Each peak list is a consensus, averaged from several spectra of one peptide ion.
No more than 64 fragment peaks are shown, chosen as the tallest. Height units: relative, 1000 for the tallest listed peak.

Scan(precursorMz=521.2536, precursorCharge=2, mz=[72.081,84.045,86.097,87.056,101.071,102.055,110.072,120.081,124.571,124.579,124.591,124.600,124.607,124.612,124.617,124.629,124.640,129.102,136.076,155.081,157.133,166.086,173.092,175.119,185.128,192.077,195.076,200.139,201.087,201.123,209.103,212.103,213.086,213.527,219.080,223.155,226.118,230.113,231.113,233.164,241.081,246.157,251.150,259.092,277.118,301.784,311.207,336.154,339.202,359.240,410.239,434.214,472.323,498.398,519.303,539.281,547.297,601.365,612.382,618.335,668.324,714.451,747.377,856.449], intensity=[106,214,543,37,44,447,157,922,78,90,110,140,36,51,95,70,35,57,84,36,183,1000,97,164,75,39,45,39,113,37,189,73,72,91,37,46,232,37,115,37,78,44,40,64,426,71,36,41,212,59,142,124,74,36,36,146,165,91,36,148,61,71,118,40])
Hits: {"AHPQLAEEF": 0.99}
Modifications: none
Elemental formula: C47H68N12O15
Intensity explained: 70%
Bond coverage: 6 of 8
Protein: Transketolase 2 (tktB, P33570)
Residues the ladder does not order: A1-H2, P3-Q4
Peak assignments:
| m/z | ion |
|---|---|
| 166.086 | y1 |
| 120.081 | Imm-F |
| 86.097 | Imm-L/I |
| 102.055 | Imm-E |
| 277.118 | y2-H2O |
| 226.118 | internal PQ |
| 84.045 | Imm-E-H2O |
| 339.202 | internal PQL |
| 209.103 | b2 |
| 157.133 | internal LA-CO |
| 547.297 | b5 |
| 110.072 | Imm-H |
| 618.335 | b6 |
| 539.281 | internal PQLAE |
| 410.239 | internal PQLA |
| 434.214 | b4 |
| 747.377 | b7 |
| 201.087 | internal AE |
| 173.092 | internal AE-CO |
| 241.081 | internal EE-H2O |
| 185.128 | internal LA |
| 259.092 | internal EE |
| 668.324 | internal PQLAEE |
| 101.071 | Imm-Q |
| 519.303 | a5 |

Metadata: This one is from Escherichia coli. Fragmentation mode: HCD.